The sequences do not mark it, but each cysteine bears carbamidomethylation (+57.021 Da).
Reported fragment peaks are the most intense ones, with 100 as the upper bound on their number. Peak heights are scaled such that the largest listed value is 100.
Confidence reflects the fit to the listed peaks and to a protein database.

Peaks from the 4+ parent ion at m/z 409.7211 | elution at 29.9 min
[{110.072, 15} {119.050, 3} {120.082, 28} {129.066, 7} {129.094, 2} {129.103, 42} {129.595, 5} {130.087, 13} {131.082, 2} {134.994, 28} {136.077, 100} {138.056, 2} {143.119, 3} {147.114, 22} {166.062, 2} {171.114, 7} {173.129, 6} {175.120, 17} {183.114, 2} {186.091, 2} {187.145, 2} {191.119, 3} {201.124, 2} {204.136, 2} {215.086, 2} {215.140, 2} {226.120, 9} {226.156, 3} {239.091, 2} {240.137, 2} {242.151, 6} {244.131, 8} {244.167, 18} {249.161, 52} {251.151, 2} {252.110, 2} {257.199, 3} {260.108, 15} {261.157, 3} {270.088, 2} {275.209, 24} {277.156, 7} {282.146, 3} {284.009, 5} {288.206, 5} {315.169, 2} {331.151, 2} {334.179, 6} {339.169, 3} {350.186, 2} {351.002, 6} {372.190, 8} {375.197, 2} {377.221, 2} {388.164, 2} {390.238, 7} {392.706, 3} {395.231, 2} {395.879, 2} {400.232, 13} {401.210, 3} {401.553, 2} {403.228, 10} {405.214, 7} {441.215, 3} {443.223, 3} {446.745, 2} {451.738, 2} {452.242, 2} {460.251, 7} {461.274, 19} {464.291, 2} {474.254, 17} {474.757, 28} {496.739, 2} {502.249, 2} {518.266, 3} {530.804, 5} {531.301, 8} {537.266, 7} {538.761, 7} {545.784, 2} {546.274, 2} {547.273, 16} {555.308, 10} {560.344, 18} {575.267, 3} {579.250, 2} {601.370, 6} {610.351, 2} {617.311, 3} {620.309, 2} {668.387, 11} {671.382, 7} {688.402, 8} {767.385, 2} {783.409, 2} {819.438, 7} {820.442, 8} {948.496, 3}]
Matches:
  HFKYLGAMQVADKK: 90%
Intensity explained: 47%; Cleavages seen: 9 of 13; Protein: Beta-catenin-like protein 1 (CTNNBL1, Q8WYA6); Protein's organism: Homo sapiens; Measured neutral mass: 1634.855 Da; Order taken from the database: H1-Y4, G6-A7
Annotation:
| m/z | ion |
|---|---|
| 136.077 | imm. Y |
| 129.103 | y1-H2O+ |
| 120.082 | imm. F |
| 275.209 | y2+ |
| 147.114 | y1+ |
| 461.274 | y4+ |
| 560.344 | y5+ |
| 474.254 | y9++ |
| 260.108 | GAM internal |
| 110.072 | imm. H |
| 130.087 | y1-NH3+ |
| 688.402 | y6+ |
| 819.438 | y7+ |
| 405.214 | YLGA internal |
| 671.382 | y6-NH3+ |
| 390.238 | y3+ |
| 334.179 | YLG internal |
| 242.151 | LGA internal |
| 129.595 | y2-NH3++ |
| 530.804 | y10++ |
| 257.199 | y2-H2O+ |
| 388.164 | GAMQ internal |
| 315.169 | ADK internal |

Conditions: The origin of the sample is Homo sapiens. Fragmentation was done with HCD.